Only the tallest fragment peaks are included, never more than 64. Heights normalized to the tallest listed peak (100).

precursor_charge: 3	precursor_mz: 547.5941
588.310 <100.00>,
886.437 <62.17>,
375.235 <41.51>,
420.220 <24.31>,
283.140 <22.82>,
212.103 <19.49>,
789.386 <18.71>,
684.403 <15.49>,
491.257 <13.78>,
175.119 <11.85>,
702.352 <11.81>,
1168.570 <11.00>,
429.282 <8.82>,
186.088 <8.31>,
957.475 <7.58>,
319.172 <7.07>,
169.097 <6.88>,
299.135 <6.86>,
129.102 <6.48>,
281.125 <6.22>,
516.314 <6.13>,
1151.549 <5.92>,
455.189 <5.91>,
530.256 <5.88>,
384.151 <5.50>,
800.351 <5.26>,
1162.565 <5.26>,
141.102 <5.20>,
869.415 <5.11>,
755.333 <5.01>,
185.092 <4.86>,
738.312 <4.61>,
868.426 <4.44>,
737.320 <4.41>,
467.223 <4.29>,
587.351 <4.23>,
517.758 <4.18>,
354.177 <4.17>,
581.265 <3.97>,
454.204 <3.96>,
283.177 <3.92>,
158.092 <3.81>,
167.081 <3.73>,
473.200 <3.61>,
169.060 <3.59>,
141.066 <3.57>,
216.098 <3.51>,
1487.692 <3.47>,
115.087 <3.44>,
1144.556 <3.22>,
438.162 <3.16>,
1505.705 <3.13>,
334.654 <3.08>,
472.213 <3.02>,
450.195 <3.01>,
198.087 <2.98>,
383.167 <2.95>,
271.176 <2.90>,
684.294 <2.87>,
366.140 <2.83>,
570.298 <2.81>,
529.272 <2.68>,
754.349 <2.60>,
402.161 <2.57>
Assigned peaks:
y(1)	175.119
y(3)	319.172
y(4)	420.220
y(5)	491.257
y(6)	588.310
y(7)	702.352
y(8)	789.386
y(9)	886.437
y(10)	957.475
y(12)	1168.570
b(2)	186.088
b(4)	402.161
b(5)	473.200
b(7)	684.294
b(8)	755.333
y(6)-H2O	570.298
y(9)-H2O	868.426
y(9)-NH3	869.415
y(12)-NH3	1151.549
b(2)-NH3	169.060
b(4)-H2O	384.151
b(5)-H2O	455.189
b(8)-H2O	737.320
b(8)-NH3	738.312
a(2)	158.092
internal AP-CO	141.102
internal PS-H2O	167.081
internal AP	169.097
internal PS	185.092
internal PN	212.103
internal PSN-H2O	281.125
internal APN	283.140
internal PSN	299.135
internal APNA	354.177
internal PNAPS	467.223
internal PNAPSN	581.265
Proposed sequence: ANN(+0.98)TAPNAPSNPATGSR (confidence 95%)
PTMs: deamidation on N3; Cleavages seen: 12 of 16; Protein: Putative Surface associated S-layer protein (NCAV_0187, A0A2K5AP30); Protein positions: 296-312; Organism: Candidatus Nitrosocaldus; Order not shown by the fragments: A1-N2, N3-T4, P6-N7, G15-S16

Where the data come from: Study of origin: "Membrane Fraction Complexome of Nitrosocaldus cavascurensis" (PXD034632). Species of origin: Candidatus Nitrosocaldus cavascurensis. Conditions of this sample: material: cell membrane fraction; medium: freshwater medium with 1 mM ammonium chloride and 1 mM pyruvate; setting: bioreactor batch culture at 68 °C, pH 7.0; extract: n-dodecyl-beta-D-maltoside solubilized membrane proteins, blue-native PAGE gel bands. Digested with trypsin. Instrument: Q Exactive HF. Fragment peaks have been charge-reduced to 1+ wherever their charge could be determined.